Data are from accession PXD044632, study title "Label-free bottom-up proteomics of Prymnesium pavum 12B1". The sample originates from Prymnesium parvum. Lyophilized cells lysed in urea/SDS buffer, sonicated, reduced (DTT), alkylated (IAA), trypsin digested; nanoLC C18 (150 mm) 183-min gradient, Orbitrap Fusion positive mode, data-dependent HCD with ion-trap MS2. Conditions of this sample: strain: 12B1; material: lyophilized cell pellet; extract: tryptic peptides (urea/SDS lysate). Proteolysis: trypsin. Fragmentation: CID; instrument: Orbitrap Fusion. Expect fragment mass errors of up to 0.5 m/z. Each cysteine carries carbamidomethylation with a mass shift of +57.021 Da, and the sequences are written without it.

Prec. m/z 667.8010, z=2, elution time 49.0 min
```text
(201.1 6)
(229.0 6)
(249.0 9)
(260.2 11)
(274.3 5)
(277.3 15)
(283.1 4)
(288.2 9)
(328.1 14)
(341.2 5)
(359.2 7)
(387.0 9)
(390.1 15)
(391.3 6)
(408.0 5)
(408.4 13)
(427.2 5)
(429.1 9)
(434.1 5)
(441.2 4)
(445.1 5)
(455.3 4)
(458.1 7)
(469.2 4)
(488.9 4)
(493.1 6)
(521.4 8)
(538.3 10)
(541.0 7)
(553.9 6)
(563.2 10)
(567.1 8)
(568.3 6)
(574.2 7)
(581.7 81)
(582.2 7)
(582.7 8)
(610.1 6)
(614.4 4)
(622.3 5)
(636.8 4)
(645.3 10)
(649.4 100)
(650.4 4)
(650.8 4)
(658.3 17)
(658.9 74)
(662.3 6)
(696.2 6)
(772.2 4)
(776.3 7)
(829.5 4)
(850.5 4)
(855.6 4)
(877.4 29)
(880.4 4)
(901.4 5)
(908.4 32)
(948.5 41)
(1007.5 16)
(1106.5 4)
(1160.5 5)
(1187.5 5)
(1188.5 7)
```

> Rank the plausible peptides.
DDGVATNVECVR (99%)

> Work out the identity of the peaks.
  274.3 y2
  434.1 y3
  563.2 y4
  662.3 y5
  776.3 y6
  877.4 y7
  948.5 y8
  288.2 b3
  387.0 b4
  458.1 b5
  772.2 b8
  901.4 b9
  1160.5 b11
  260.2 a3
  359.2 a4
  645.3 y5-17 or a7
  658.9 precursor-18(2+)

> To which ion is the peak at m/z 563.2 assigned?
The signal at m/z 563.2 is annotated y4: the last 4 residues (ECVR), charge 1+.

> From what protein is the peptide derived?
C2 domain-containing protein (AB1Y20_006933, A0AB34IZQ8), residues 607 to 618.

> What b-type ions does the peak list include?
b3, b4, b5, b8, b9 and b11.

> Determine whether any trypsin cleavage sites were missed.
None present.